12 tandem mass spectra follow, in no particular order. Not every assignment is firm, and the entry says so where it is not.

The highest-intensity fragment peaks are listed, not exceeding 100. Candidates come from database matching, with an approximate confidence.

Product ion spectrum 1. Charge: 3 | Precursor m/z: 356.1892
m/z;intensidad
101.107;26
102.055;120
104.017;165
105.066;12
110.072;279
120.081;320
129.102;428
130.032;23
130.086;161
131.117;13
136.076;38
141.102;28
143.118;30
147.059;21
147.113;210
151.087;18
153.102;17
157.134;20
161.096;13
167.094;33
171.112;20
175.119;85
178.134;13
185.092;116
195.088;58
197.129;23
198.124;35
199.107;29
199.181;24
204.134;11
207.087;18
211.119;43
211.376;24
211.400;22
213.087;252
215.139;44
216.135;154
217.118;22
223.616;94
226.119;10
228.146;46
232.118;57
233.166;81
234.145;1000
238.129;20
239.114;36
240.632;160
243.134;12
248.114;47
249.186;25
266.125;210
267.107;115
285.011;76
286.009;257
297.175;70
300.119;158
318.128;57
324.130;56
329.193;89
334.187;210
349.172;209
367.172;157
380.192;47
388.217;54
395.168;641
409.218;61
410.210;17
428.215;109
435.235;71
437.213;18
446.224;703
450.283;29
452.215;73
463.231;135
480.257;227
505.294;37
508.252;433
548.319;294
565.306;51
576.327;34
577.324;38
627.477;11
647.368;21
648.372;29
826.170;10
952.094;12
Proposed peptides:
* AGHEIIPDSK - 0.99
Mods: none | Precursor error: +0.3 ppm | Residues whose order the peaks leave open: A1-H3
Matched peaks: y1 (147.113), y2 (234.145), y3 (349.172), y4 (446.224), y4^2 (223.616), b3 (266.125), b4 (395.168), b5 (508.252), y1-H2O (129.102), y1-NH3 (130.086), y2-H2O (216.135), y2-NH3 (217.118), y4-H2O (428.215), b3-H2O (248.114), a3 (238.129), a4 (367.172), a5 (480.257), int(GH-CO) (167.094), int(PD-CO) (185.092), int(GH) (195.088), int(PD) (213.087), int(EI-CO) (215.139), int(HE-CO) (239.114), int(EI) (243.134), int(HE) (267.107), int(PDS) (300.119), int(GHE) (324.130), int(HEI) (380.192), int(GHEI) (437.213), Imm-K (101.107), Imm-E (102.055), Imm-H (110.072)

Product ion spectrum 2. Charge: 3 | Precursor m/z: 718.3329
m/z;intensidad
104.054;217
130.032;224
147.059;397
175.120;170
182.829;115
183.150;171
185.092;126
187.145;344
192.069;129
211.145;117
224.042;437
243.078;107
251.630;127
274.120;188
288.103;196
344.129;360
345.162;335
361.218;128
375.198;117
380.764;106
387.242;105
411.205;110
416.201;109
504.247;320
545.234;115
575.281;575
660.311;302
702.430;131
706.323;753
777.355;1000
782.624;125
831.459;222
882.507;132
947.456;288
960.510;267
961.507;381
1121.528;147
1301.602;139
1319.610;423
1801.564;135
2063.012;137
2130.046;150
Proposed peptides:
* SSMAC[+71.0371]VALPTC[+71.0371]GLAMAEAER - 0.90
From protein: Sulfite reductase [NADPH] hemoprotein beta-component (cysI, O32213)
Matched peaks: y1 (175.120), y3 (375.198), y4 (504.247), y5 (575.281), y6 (706.323), y7 (777.355), y9 (947.456), y10 (1121.528), y12 (1319.610), y12^2 (660.311), y12-H2O (1301.602), b3-H2O (288.103), int(LP-CO) (183.150), int(LP) (211.145), int(AC[+71.0371]V) (345.162), int(AC[+71.0371]VA) (416.201), Imm-M (104.054)

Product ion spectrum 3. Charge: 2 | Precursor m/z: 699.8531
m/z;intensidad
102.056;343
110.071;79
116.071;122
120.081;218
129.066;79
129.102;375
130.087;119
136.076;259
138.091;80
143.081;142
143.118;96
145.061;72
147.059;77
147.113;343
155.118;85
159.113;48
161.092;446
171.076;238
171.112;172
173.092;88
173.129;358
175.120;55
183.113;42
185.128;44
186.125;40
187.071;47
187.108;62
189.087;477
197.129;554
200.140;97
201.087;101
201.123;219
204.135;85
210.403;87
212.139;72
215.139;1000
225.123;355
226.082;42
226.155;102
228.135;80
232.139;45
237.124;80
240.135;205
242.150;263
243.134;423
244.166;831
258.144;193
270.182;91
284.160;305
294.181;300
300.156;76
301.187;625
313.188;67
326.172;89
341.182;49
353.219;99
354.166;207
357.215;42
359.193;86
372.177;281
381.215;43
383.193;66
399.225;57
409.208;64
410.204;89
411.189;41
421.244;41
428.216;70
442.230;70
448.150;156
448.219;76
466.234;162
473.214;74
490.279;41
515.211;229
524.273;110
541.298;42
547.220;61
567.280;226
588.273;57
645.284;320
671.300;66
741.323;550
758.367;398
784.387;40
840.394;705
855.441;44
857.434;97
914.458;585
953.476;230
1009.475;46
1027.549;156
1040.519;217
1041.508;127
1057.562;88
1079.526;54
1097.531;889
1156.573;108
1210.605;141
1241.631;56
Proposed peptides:
* TSLGSIVC[+71.0371]TGDFK - 0.90
From protein: Ribonuclease J2 (rnjB, O31760)
Matched peaks: y1 (147.113), y2 (294.181), y3 (409.208), y4 (466.234), y5 (567.280), y6 (741.323), y7 (840.394), y8 (953.476), y10 (1097.531), y11 (1210.605), b2 (189.087), b4 (359.193), y1-H2O (129.102), y1-NH3 (130.087), y4-H2O (448.219), y10-H2O (1079.526), b2-H2O (171.076), b3-H2O (284.160), b4-H2O (341.182), b5-H2O (428.216), b6-H2O (541.298), a2 (161.092), int(SLG-H2O) (240.135), int(SLG) (258.144), int(GSIV) (357.215), int(C[+71.0371]TGD) (448.150), Imm-F (120.081)

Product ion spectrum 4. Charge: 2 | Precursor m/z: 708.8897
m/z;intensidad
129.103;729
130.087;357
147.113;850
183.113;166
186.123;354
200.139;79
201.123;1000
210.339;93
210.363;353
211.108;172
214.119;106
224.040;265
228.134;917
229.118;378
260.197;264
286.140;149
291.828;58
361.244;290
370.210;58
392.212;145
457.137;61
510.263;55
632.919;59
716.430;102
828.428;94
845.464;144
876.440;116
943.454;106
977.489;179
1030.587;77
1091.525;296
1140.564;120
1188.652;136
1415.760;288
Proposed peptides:
* DLGTGKEQNITIK - 0.99
Mods: none | Precursor error: +2.0 ppm | From protein: Chaperone protein DnaK (dnaK, P17820) | Residues whose order the peaks leave open: D1-L2, G5-K6, Q8-N9
Matched peaks: y1 (147.113), y2 (260.197), y3 (361.244), y6 (716.430), y7 (845.464), y9 (1030.587), y11 (1188.652), b2 (229.118), b3 (286.140), b9 (943.454), y1-H2O (129.103), y1-NH3 (130.087), b2-H2O (211.108), a2 (201.123), int(GK) (186.123), int(NI-CO) (200.139), int(NI) (228.134)

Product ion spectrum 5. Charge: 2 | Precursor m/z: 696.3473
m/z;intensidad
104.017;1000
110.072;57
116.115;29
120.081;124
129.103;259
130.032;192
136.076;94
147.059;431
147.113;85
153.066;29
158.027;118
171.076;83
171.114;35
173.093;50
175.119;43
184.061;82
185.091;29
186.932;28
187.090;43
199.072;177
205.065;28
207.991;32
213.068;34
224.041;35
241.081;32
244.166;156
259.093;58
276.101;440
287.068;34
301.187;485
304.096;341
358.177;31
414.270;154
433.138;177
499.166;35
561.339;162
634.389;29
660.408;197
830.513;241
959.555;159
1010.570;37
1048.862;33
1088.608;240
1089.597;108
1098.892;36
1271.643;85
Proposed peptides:
* C[+71.0371]EEEGIVFIGPK - 0.90
From protein: Pyruvate carboxylase (pyc, Q9KWU4)
Matched peaks: y1 (147.113), y2 (244.166), y3 (301.187), y4 (414.270), y5 (561.339), y6 (660.408), y8 (830.513), y9 (959.555), y10 (1088.608), b2 (304.096), b3 (433.138), y1-H2O (129.103), a1 (147.059), a2 (276.101), int(GI) (171.114), int(EE-H2O) (241.081), int(EE) (259.093), Imm-F (120.081)

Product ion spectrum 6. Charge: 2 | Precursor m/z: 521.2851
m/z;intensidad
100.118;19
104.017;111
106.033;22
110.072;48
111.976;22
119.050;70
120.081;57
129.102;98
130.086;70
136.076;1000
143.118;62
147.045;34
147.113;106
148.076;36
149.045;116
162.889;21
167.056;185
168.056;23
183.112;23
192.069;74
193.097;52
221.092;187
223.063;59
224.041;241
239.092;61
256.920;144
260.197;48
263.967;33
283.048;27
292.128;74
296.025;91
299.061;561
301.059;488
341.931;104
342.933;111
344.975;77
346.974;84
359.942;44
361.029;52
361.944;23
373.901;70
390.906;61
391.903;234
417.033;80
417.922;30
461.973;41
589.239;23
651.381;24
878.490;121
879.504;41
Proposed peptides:
* YGAVDYLIK - 0.90
Mods: none | Precursor error: +1.3 ppm | Residues whose order the peaks leave open: V4-L7
Matched peaks: y1 (147.113), y2 (260.197), y8 (878.490), b2 (221.092), b3 (292.128), y1-H2O (129.102), y1-NH3 (130.086), a2 (193.097), Imm-Y (136.076)

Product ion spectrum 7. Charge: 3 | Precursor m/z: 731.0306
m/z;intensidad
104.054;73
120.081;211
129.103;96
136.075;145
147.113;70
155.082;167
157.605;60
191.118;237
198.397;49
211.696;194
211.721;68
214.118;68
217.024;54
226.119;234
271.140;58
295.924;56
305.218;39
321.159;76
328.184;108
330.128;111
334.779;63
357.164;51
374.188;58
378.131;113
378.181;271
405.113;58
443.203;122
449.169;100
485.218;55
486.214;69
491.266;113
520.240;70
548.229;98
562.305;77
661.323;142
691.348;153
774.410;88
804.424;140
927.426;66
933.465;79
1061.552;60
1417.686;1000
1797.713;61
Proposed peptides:
* AFDDVLIPGAMQELEALGC[+71.0371]K - 0.90
From protein: Prephenate dehydratase (pheA, P21203)
Matched peaks: y1 (147.113), y2 (321.159), y3 (378.181), y4 (491.266), y5 (562.305), y6 (691.348), y7 (804.424), y8 (933.465), y13 (1417.686), b4 (449.169), b5 (548.229), b6 (661.323), b7 (774.410), y1-H2O (129.103), a2 (191.118), a5 (520.240), int(PG) (155.082), int(PGA) (226.119), int(DDV) (330.128), int(FDD) (378.131), int(PGAMQ) (485.218), Imm-M (104.054), Imm-F (120.081)

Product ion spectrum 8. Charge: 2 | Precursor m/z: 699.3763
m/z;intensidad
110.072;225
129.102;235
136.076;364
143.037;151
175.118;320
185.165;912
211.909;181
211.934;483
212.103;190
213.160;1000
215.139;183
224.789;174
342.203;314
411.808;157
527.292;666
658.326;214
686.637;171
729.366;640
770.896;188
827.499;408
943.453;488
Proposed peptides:
* VLELDVAMPGTPR - 0.99
Mods: none | Precursor error: -0.3 ppm | From protein: Organic hydroperoxide resistance protein OhrA (ohrA, O34762) | Residues whose order the peaks leave open: V1-L2, D5-V6, P9-P12
Matched peaks: y1 (175.118), y5 (527.292), y6 (658.326), y7 (729.366), y9 (943.453), b2 (213.160), b3 (342.203), a2 (185.165)

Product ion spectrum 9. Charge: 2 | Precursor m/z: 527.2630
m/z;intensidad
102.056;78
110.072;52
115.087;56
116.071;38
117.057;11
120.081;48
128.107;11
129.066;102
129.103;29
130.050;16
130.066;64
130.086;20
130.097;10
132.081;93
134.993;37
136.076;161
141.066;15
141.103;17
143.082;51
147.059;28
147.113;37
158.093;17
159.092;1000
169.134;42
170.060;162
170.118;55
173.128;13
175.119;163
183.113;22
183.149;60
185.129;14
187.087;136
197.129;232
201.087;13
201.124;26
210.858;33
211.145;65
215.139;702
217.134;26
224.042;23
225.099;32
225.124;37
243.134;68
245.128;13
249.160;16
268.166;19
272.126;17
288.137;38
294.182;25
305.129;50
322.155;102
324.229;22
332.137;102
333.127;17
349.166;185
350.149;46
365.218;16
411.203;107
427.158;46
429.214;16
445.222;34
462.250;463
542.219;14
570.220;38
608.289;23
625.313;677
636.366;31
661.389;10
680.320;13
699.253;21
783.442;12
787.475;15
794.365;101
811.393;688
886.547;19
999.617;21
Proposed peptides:
* EIWYLC[+71.0371]R - 0.90
From protein: 1,4-dihydroxy-2-naphthoyl-CoA synthase (menB, P23966)
Matched peaks: y1 (175.119), y2 (349.166), y3 (462.250), y4 (625.313), y5 (811.393), b2 (243.134), b3 (429.214), y1-NH3 (158.093), y2-NH3 (332.137), y3-NH3 (445.222), y4-NH3 (608.289), y5-NH3 (794.365), b2-H2O (225.124), b3-H2O (411.203), a1 (102.056), a2 (215.139), int(LC[+71.0371]) (288.137), int(WY-CO) (322.155), int(WY) (350.149), Imm-Y (136.076), Imm-W (159.092)

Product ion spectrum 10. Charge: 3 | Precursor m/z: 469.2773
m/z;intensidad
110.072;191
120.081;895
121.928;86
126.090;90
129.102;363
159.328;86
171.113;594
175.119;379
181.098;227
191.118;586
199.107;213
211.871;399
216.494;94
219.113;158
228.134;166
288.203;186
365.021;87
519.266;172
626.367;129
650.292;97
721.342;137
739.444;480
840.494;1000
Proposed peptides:
* KKLANDTLSFIR - 0.90
Mods: none | Precursor error: +0.8 ppm | From protein: Uncharacterized protein YdjC (ydjC, O34715) | Residues whose order the peaks leave open: L3-F10
Matched peaks: y1 (175.119), y2 (288.203), b2^2 (129.102), Imm-F (120.081)

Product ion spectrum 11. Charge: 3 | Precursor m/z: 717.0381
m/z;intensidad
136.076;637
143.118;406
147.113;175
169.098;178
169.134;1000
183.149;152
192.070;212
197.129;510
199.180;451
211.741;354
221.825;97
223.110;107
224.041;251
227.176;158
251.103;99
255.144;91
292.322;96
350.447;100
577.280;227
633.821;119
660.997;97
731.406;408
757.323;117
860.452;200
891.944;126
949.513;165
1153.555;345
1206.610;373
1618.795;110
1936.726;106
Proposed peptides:
* GLPVMSAINLPAM[Oxidation]TKDEFAK - 0.60
* something else - 0.40
Matched peaks: y1 (147.113), y10 (1153.555), y10^2 (577.280), y11^2 (633.821), y16^2 (891.944), a2 (143.118)

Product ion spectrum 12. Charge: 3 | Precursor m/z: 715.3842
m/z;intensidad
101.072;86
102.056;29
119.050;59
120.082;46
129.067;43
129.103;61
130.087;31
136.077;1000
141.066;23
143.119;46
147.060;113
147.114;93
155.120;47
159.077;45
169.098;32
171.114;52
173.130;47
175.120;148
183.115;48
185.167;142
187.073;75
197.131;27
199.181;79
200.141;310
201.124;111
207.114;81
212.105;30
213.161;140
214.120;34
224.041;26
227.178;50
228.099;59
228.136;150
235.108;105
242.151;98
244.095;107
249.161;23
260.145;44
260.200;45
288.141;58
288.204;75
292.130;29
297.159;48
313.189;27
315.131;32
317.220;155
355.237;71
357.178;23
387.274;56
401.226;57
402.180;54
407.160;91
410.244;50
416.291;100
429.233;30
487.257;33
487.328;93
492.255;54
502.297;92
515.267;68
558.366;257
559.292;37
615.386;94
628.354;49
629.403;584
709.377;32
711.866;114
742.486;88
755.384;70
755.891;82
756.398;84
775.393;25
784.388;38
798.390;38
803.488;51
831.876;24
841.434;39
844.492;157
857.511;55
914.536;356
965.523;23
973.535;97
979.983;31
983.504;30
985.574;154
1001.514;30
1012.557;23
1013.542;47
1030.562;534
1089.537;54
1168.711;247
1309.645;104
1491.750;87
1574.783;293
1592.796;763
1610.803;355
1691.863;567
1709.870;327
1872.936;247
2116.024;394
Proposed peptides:
* NIC[+71.0371]LLGATGSIGEQTLDVLR - 0.90
From protein: 1-deoxy-D-xylulose 5-phosphate reductoisomerase (dxr, O31753)
Matched peaks: y1 (175.120), y2 (288.204), y3 (387.274), y4 (502.297), y5 (615.386), y7 (844.492), y8 (973.535), y9 (1030.562), b2 (228.136), b3 (402.180), b4 (515.267), b5 (628.354), b10 (1001.514), y9-H2O (1012.557), y9-NH3 (1013.542), b10-H2O (983.504), a2 (200.141), parent-H2O^3 (709.377), Imm-Q (101.072), Imm-E (102.056)

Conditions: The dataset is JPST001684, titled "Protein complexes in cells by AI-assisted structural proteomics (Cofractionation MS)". Biological source: Bacillus subtilis subsp. subtilis str. 168. Proteolytic enzyme: trypsin. Acquisition instrument: Q Exactive.